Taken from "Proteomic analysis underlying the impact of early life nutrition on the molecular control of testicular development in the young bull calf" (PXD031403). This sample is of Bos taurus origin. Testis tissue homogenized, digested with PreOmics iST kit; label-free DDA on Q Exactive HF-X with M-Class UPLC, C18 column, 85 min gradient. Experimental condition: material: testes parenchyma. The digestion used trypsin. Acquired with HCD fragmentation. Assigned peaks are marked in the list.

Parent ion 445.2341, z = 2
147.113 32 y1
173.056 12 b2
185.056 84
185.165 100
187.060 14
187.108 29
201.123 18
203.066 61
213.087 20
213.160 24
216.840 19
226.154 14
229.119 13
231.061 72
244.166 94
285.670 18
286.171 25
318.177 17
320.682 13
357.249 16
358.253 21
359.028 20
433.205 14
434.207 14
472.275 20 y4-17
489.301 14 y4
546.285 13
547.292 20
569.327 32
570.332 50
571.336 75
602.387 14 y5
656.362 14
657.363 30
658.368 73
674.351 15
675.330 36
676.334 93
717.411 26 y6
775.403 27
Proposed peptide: GDDLQTIK
Reliability: fairly high, 90%
Modifications: none | Precursor mass error: -1.8 ppm | Intensity explained: 9% | Cleavages seen: 4 of 7 | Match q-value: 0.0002 | Residues whose order the peaks leave open: G1-D2, Q5-I7